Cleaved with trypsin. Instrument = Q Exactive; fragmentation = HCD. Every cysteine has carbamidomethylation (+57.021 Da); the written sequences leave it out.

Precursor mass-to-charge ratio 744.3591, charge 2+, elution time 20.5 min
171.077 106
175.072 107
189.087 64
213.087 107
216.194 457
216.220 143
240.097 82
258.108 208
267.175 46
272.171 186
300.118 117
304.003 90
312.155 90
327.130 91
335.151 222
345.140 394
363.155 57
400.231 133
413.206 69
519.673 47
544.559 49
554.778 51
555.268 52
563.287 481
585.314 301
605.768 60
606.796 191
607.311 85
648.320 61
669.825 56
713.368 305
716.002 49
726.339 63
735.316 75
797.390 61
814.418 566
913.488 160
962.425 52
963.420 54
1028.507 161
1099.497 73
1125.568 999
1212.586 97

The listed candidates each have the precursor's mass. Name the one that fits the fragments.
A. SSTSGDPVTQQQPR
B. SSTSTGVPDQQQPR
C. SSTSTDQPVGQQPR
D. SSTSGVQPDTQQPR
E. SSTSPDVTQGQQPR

SSTSPDVTQGQQPR, listed as E. Tally of matched b and y ions: 8 for A, 8 for B, 9 for C, 8 for D and 13 for E.

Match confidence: confident, 99%
Peak assignments: y10+ = 1125.568; y7+ = 814.418; y10++ = 563.287; b4-H2O+ = 345.140; y6+ = 713.368; y5+ = 585.314; b3-H2O+ = 258.108; y11++ = 606.796; y2+ = 272.171; y9+ = 1028.507; y8+ = 913.488; y3+ = 400.231; int(SPD) = 300.118; b2+ = 175.072; int(PD) = 213.087; int(ST-H2O) = 171.077; y11+ = 1212.586; int(PDV) = 312.155; int(PDVT) = 413.206; int(ST) = 189.087; y7-NH3+ = 797.390; y12-H2O++ = 648.320; b4+ = 363.155; y10-NH3++ = 554.778